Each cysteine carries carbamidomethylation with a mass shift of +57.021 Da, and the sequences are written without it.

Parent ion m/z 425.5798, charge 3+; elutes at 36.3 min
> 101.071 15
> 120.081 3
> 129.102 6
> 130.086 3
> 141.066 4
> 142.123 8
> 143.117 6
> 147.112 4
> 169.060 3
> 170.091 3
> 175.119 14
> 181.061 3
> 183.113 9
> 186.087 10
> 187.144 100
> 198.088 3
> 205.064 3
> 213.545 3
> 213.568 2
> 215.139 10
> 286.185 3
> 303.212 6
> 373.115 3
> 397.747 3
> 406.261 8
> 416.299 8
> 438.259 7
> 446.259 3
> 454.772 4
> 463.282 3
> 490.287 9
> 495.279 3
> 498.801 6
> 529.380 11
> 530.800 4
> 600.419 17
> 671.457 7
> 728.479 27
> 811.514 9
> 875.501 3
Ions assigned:
| m/z | ion |
|---|---|
| 175.119 | y1 |
| 186.087 | internal AN |
| 187.144 | a2 |
| 205.064 | internal M(ox)G |
| 215.139 | b2 |
| 286.185 | y2-NH3 |
| 303.212 | y2 |
| 406.261 | y8-CH4SO++ |
| 416.299 | y3 |
| 438.259 | y8++ |
| 463.282 | y9-CH4SO++ |
| 495.279 | y9++ |
| 498.801 | y10-CH4SO++ |
| 529.380 | y4 |
| 530.800 | y10++ |
| 600.419 | y5 |
| 671.457 | y6 |
| 728.479 | y7 |
| 811.514 | y8-CH4SO |
| 875.501 | y8 |
Proposed sequence: TIANM(ox)GAALIKR
Probability correct: 0.99
Other candidates: none found
Bonds covered: 10 of 11 | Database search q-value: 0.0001 | Order not fixed by the main ion series: T1-I2

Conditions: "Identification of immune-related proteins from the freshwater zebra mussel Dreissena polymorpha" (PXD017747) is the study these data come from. The sample was obtained from Dreissena polymorpha. Proteins were proteolysed with trypsin. Source instrument: Q Exactive HF.